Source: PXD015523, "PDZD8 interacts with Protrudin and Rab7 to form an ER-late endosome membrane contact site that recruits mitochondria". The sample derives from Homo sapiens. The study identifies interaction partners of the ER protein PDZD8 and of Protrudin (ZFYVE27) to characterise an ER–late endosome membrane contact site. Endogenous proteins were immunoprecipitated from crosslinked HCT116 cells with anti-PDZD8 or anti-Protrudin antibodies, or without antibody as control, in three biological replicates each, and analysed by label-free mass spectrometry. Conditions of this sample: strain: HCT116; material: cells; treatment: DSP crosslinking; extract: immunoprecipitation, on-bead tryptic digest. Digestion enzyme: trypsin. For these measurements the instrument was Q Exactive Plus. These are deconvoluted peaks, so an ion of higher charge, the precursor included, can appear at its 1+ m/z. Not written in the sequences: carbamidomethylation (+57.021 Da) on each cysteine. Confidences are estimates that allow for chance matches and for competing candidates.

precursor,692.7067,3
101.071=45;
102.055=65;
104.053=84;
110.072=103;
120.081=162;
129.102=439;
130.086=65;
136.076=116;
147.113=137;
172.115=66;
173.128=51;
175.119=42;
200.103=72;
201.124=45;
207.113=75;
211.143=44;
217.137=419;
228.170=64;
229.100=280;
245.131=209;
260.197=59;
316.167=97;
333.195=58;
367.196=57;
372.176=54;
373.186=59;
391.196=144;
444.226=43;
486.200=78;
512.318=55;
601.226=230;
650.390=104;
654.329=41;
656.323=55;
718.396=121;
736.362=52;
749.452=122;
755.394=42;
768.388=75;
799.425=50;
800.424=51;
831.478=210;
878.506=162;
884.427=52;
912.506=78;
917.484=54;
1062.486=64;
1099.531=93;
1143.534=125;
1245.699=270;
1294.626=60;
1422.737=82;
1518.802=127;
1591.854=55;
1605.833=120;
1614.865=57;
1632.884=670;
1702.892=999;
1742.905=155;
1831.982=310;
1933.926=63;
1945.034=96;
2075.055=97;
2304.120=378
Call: MLAQPLKDSDVEVYNIIK - 99%
Modified residues: none; Theoretical neutral mass: 2075.0973 Da; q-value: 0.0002; Neutral mass: 2075.098 Da; Order taken from the database: P5-L6, K7-D10, Y14-I16
Peak assignments: 147.113 (y1), 260.197 (y2), 650.390 (y5), 749.452 (y6), 878.506 (y7), 1422.737 (y12), 1632.884 (y14), 1831.982 (y16), 1945.034 (y17), 245.131 (b2), 316.167 (b3), 444.226 (b4), 1099.531 (b10), 129.102 (y1-H2O), 130.086 (y1-NH3), 1518.802 (y13-NH3), 1614.865 (y14-H2O), 1742.905 (y15-H2O), 217.137 (a2), 391.196 (internal YNI), 656.323 (internal PLKDSD), 101.071 (Imm-Q), 102.055 (Imm-E), 104.053 (Imm-M), 136.076 (Imm-Y)